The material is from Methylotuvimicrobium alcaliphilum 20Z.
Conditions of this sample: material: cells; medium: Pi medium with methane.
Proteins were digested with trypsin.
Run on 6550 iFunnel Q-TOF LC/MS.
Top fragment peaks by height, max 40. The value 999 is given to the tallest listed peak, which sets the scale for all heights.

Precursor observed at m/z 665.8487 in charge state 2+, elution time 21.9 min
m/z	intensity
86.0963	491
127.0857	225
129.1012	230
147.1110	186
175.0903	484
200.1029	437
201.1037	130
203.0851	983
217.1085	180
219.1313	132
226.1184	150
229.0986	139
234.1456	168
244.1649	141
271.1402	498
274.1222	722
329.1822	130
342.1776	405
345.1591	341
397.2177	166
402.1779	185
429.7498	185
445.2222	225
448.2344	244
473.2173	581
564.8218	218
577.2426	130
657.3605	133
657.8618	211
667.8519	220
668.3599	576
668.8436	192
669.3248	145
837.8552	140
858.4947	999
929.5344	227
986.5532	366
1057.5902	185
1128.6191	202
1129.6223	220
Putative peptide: AMAAGAPVTVDISK [0.90]
Molecular formula: C57H99N15O19S; Calculated mass: 1329.6962 Da; Precursor mass error: -10.1 ppm; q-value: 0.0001; Source protein: Ubiquinol-cytochrome c reductase iron-sulfur subunit (petA, G4T0P9); Species: Methylotuvimicrobium alcaliphilum; Measured neutral mass: 1329.683 Da
Fragment assignments:
86.0963	491	imm(L/I)
127.0857	225	?
129.1012	230	y1-18
147.1110	186	y1
175.0903	484	a2
200.1029	437	internal-AAG
201.1037	130	internal-AAG+i
203.0851	983	b2
217.1085	180	?
219.1313	132	?
226.1184	150	internal-GAP
229.0986	139	?
234.1456	168	y2
244.1649	141	?
271.1402	498	internal-AAGA
274.1222	722	b3
329.1822	130	?
342.1776	405	?
345.1591	341	b4
397.2177	166	?
402.1779	185	b5
429.7498	185	y8^2
445.2222	225	a6
448.2344	244	?
473.2173	581	b6
564.8218	218	y12^2
577.2426	130	?
657.3605	133	?
657.8618	211	?
667.8519	220	?
668.3599	576	?
668.8436	192	?
669.3248	145	?
837.8552	140	?
858.4947	999	y8
929.5344	227	y9
986.5532	366	y10
1057.5902	185	y11
1128.6191	202	y12
1129.6223	220	y12+i